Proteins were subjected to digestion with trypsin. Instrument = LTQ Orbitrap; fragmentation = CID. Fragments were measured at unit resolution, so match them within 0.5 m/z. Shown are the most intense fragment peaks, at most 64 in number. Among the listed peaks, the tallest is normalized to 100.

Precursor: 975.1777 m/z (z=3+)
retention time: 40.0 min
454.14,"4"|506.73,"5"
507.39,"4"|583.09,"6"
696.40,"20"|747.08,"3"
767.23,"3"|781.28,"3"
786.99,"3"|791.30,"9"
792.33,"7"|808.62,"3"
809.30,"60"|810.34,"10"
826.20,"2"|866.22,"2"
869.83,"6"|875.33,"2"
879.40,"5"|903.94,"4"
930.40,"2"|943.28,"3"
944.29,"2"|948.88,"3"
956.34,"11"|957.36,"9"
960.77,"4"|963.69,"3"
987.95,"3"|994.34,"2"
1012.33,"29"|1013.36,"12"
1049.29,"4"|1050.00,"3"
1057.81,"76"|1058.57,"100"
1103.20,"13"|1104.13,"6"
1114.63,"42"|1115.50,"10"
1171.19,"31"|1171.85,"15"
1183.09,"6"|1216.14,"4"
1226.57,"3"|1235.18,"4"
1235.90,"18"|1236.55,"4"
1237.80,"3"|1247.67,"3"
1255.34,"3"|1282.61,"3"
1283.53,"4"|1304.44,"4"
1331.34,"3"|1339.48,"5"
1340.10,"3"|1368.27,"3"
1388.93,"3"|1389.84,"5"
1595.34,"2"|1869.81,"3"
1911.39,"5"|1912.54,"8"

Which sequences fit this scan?
#1 TNTHELIPMENFQIQDPKIDEAIVK 99%

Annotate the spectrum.
1012.33,y9
506.73,y9++
879.40,y15++
1057.81,y18++
1114.63,y19++
1171.19,y20++
1235.90,y21++
454.14,b4
583.09,b5
696.40,b6
809.30,b7
956.34,b16++
1183.09,b20++
1247.67,b21++
1339.48,b23++
1869.81,y16-NH3
1226.57,y21-H2O++
791.30,b7-H2O
810.34,b7 13C
1013.36,y9 13C

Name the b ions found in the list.
b4, b5, b6, b7, b16, b20, b21 and b23.